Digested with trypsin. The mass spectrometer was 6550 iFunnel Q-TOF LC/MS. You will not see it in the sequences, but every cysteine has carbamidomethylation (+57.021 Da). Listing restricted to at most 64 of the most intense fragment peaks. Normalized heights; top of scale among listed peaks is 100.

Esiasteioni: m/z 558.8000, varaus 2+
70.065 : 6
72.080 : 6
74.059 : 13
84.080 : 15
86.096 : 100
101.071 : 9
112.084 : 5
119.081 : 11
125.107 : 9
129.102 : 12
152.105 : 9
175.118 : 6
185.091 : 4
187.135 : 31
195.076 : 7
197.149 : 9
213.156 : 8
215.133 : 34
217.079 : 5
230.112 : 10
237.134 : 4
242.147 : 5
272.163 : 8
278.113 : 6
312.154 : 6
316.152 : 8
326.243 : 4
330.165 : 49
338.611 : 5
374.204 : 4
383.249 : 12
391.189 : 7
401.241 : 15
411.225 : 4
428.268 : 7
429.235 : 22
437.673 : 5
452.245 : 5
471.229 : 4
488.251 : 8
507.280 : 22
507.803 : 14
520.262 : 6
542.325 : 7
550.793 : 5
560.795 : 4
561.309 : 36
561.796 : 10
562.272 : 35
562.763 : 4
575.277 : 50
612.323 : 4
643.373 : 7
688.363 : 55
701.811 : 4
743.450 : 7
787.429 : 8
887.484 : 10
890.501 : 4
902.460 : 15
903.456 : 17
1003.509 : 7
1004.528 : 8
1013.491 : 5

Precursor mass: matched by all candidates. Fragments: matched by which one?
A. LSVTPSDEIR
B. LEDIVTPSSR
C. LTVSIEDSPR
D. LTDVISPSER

(D)

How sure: fairly high
Peak identities:
175.118: y1
391.189: y3
488.251: y4
575.277: y5
688.363: y6
787.429: y7
902.460: y8
1003.509: y9
330.165: b3
429.235: b4
542.325: b5
471.229: y4-17
312.154: b3-18
411.225: b4-18
401.241: a4
185.091: internal SP
316.152: internal TDV
70.065: P immonium
72.080: V immonium
74.059: T immonium
86.096: L/I immonium
903.456: y8 isotope